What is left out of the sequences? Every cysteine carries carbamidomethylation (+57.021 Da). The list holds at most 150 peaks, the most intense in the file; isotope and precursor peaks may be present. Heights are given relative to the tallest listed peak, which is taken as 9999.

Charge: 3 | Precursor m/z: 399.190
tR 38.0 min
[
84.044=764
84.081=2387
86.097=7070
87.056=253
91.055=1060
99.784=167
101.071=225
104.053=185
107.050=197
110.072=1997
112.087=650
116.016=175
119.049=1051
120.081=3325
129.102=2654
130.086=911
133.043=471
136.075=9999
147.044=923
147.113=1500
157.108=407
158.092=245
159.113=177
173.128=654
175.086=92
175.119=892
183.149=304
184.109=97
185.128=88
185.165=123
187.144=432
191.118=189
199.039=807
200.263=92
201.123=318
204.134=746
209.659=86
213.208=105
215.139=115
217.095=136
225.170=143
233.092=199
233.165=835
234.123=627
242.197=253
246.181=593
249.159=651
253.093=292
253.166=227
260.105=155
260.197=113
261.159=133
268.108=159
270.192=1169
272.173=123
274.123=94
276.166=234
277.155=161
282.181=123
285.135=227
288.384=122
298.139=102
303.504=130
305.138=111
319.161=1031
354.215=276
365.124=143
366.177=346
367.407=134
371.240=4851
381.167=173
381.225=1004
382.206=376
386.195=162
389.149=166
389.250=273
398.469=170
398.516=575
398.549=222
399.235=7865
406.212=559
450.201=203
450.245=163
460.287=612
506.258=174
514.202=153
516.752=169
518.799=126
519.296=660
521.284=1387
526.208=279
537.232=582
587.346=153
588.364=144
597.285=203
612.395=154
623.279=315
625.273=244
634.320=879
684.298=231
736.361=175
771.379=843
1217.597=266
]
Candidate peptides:
1. YNFHDICVK - almost certain, 99%
Mods: only the fixed ones
Calculated monoisotopic mass: 1194.5492 Da
Intensity explained: 48%
Precursor neutral mass: 1194.548 Da
Residues the ladder does not order: N2-F3
Interpreted peaks: 84.081 imm(K-NH3), 86.097 imm(L/I), 87.056 imm(N), 110.072 imm(H), 120.081 imm(F), 129.102 y1-H2O+, 130.086 y1-NH3+, 133.043 imm(C(cam)), 136.075 imm(Y), 147.113 y1+, 246.181 y2+, 253.093 int HD, 260.105 b2-H2O+, 274.123 int IC, 285.135 int FH, 366.177 int HDI, 386.195 y6++, 389.149 int DIC, 406.212 y3+, 514.202 int NFHD, 516.752 y8++, 519.296 y4+, 526.208 int HDIC, 634.320 y5+, 771.379 y6+

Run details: Sample organism: Schistosoma mansoni. Sample conditions: material: esophageal fragment; time: adult, 45 days after mouse infection. enzyme=trypsin.